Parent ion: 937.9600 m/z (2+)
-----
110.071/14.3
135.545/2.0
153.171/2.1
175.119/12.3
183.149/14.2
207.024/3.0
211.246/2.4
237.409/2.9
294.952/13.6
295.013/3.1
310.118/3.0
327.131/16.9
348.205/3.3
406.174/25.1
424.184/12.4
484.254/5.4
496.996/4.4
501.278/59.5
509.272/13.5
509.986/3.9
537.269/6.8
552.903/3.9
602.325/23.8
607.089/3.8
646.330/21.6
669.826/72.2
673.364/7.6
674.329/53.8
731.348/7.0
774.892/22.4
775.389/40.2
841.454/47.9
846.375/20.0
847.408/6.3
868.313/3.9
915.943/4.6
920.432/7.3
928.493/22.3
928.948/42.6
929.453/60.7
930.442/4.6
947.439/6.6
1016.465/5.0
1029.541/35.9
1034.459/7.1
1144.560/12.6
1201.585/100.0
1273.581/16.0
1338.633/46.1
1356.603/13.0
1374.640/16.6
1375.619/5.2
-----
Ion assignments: 1201.585 [y(12)+], 669.826 [y(13)++], 929.453 [precursor-NH3++], 501.278 [y(4)+], 674.329 [b(7)+], 841.454 [y(8)+], 1338.633 [y(13)+], 928.948 [precursor-H2O++], 775.389 [y(15)++ 13C], 1029.541 [y(10)+], 406.174 [b(5)-H2O+], 602.325 [y(5)+], 774.892 [y(15)++], 928.493 [y(9)+], 646.330 [a(7)+], 846.375 [b(9)+], 327.131 [b(4)+], 1374.640 [b(15)+], 1273.581 [b(14)+], 110.071 [immonium H], 509.272 [a(6)+], 1144.560 [y(11)+], 424.184 [b(5)+], 175.119 [y(1)+], 673.364 [y(6)+], 1034.459 [b(11)+], 731.348 [b(8)+], 537.269 [b(6)+], 484.254 [y(4)-NH3+], 348.205 [internal PLH], 310.118 [internal HGD]
Proposed sequence: [-17.0265]-QAGSPLHGDTSPAATPTQR
Probability: 99%
Modified residues: cyclisation to pyroglutamate on the N-terminus
Intensity explained: 88%
Cleavages seen: 12 of 18
Protein match: Connector enhancer of kinase suppressor of ras 1 (CNKSR1, Q969H4)
Protein positions: 542-560
Protein's organism: Homo sapiens
Observed mass: 1873.905 Da
Order taken from the database: Q1-S4, P12-A13, P16-Q18

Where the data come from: Derived from Homo sapiens. Ion dissociation was performed by HCD.